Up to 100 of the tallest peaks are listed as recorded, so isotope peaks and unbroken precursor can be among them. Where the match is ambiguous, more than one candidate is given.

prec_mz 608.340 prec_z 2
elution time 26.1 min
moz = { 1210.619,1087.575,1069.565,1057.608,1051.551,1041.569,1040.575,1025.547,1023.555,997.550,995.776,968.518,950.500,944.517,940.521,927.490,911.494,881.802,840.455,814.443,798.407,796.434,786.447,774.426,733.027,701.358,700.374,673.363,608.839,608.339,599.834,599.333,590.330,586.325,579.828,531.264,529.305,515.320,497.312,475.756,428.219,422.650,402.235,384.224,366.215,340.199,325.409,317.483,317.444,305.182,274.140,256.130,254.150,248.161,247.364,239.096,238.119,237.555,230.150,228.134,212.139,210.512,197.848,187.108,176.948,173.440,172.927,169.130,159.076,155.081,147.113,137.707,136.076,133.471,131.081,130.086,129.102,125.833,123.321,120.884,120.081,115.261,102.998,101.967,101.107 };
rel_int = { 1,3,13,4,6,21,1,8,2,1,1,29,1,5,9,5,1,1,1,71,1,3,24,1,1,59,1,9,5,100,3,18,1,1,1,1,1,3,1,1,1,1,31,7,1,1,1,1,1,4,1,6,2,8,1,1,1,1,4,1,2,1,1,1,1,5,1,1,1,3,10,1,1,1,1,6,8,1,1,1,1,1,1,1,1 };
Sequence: GTISRGELPGTK (99%)
Molecular formula: C51H90N16O18
Monoisotopic mass: 1214.6619 Da
Explained intensity: 91%
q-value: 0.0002
Taxon: Homo sapiens
Observed mass: 1214.665 Da
Order taken from the database: S4-E7
Ion assignments: {"101.107": "K immonium", "129.102": "y1-H2O", "130.086": "y1-NH3", "131.081": "a2", "147.113": "y1", "155.081": "int. PG", "159.076": "b2", "230.150": "y2-H2O", "238.119": "int. PGT-H2O", "248.161": "y2", "254.150": "b3-H2O", "256.130": "int. PGT", "305.182": "y3", "384.224": "y4-H2O", "402.235": "y4", "475.756": "b10-H2O^2", "497.312": "y5-H2O", "515.320": "y5", "529.305": "y10^2", "579.828": "y11^2", "599.333": "prec-H2O^2", "599.834": "prec-H2O^2 isotope", "608.339": "prec^2", "608.839": "prec^2 isotope", "673.363": "a7", "701.358": "b7", "786.447": "a8", "796.434": "b8-H2O", "814.443": "b8", "840.455": "y8-NH3", "911.494": "b9", "927.490": "y9-NH3", "940.521": "a10", "944.517": "y9", "950.500": "b10-H2O", "968.518": "b10", "1040.575": "y10-NH3", "1041.569": "a11", "1051.551": "b11-H2O", "1057.608": "y10", "1069.565": "b11"}

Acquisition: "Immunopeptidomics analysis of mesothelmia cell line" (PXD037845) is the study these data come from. Source organism: Homo sapiens. The peptides were analyzed without enzymatic digestion. Spectra were acquired on Orbitrap Fusion.